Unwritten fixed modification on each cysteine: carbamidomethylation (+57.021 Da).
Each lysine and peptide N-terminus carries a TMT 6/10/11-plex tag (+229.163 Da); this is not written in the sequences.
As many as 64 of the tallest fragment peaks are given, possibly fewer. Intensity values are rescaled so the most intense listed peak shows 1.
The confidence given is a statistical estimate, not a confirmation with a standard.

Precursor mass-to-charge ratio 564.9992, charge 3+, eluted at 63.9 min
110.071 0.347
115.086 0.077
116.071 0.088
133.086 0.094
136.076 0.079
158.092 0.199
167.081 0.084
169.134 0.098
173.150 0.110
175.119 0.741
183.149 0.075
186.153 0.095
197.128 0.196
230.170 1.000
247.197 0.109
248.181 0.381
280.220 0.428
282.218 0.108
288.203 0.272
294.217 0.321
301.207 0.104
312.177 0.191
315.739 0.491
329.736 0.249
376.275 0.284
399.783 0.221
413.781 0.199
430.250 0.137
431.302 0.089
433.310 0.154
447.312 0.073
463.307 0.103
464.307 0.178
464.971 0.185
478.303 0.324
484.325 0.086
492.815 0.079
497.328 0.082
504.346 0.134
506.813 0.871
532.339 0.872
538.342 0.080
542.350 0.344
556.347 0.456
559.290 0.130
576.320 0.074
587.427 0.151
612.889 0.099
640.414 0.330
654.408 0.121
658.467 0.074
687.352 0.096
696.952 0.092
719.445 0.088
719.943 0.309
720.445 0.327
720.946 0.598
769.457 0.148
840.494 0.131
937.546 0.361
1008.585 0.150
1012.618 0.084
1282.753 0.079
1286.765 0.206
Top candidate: KAPAEGVLT(+79.97)LR
Probability correct: 0.99
Also possible: none found
Modified residues: phosphorylation on T9 | Calculated mass: 1691.9741 Da | Intensity explained: 50% | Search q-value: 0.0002 | Residues the ladder does not order: P3-A4
Annotated peaks: {"whole tag": 230.170, "precursor-H3PO4^3": 532.339, "b6^2": 506.813, "y1": 175.119, "b7^2": 556.347, "y9-H3PO4": 937.546, "y6-H3PO4": 640.414, "b5^2": 478.303, "b1^2": 294.217, "y2": 288.203, "b2^2": 329.736, "y1-NH3": 158.092, "b4^2": 413.781, "b1": 587.427, "y10-H3PO4": 1008.585, "y7-H3PO4": 769.457, "y8-H3PO4": 840.494, "b9-H3PO4^2": 654.408, "b8^2": 612.889, "y4-H3PO4": 484.325, "b6": 1012.618, "b2": 658.467}

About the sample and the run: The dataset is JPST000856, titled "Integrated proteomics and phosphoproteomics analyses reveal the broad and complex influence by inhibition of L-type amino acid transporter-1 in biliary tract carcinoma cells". Sample from Homo sapiens. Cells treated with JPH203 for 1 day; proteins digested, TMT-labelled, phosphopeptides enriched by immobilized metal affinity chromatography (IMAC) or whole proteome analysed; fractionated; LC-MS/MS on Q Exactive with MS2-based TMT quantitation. Sample details: strain: HuCCT1; material: biliary tract cancer cells; extract: IMAC phosphopeptide enrichment. enzyme=trypsin. Tandem mass spectra were obtained on Q Exactive.